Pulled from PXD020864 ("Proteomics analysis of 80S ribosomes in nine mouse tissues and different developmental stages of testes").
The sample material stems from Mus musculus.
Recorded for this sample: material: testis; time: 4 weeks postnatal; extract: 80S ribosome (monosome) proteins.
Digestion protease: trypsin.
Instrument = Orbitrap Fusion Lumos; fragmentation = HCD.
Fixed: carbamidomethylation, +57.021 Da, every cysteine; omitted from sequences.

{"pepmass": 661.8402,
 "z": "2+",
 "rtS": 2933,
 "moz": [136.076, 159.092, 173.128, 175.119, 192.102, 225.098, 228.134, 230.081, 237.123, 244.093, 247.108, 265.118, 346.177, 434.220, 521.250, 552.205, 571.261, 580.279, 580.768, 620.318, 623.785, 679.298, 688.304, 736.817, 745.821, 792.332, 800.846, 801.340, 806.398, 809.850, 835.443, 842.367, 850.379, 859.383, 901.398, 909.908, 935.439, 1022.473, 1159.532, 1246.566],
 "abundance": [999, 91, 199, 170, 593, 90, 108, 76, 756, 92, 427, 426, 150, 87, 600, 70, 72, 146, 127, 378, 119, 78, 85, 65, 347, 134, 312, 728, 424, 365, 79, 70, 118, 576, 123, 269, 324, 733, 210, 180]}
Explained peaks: 175.119 (y1 +R), 835.443 (y7), 136.076 (imm(Y))
Matches:
- DATSLNQAALYR	tentative
Measured neutral mass: 1321.666 Da
Another precursor seems to contribute: YTVQDESHSEWVSCVR, charge 3, m/z 661.29; its peaks: 265.118 (b2), 434.220 (y3), 521.250 (y4), 620.318 (y5), 806.398 (y6), 935.439 (y7), 1022.473 (y8), 1159.532 (y9), 1246.566 (y10)